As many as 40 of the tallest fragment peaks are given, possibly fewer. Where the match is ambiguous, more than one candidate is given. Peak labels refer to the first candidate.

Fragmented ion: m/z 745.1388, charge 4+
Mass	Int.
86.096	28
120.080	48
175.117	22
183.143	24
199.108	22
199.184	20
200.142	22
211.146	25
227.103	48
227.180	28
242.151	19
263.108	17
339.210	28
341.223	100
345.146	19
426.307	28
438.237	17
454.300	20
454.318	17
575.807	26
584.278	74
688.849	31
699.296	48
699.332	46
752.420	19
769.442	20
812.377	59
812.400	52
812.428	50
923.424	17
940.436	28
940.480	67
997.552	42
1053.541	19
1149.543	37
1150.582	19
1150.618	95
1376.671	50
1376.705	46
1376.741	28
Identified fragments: 86.096 immonium L/I; 120.080 immonium F; 175.117 y1; 199.108 internal PE-CO; 199.184 a2; 227.103 internal PE; 227.180 b2; 242.151 internal LQ; 341.223 b3; 426.307 a4; 454.300 b4; 575.807 y9(2+); 584.278 y4; 688.849 y11(2+); 699.296 y5; 752.420 b7-NH3; 769.442 b7; 812.400 y6; 923.424 y7-NH3; 940.436 y7; 997.552 b9; 1053.541 y8; 1150.582 y9; 1376.671 y11
Interpretation: ILNILDSIDFSQEIPEPLQLDFFDR (99%)
Molecular formula: C137H209N31O43
Monoisotopic mass: 2976.5121 Da
Intensity explained: 58%
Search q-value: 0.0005
Stretches of unproven order: L5-S7, I8-D9, F10-I14, P15-E16, F22-D24

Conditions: Sample organism: Homo sapiens. Deep single-shot proteome profiling of a human induced pluripotent stem cell line using a two-meter monolithic silica C18 capillary column without prefractionation. There are no experimental groups; runs appear to be repeated analyses of three samples. Sample conditions: strain: 585A1 induced pluripotent stem cell line; material: cells. Cleaved with trypsin. Recorded on TripleTOF 5600.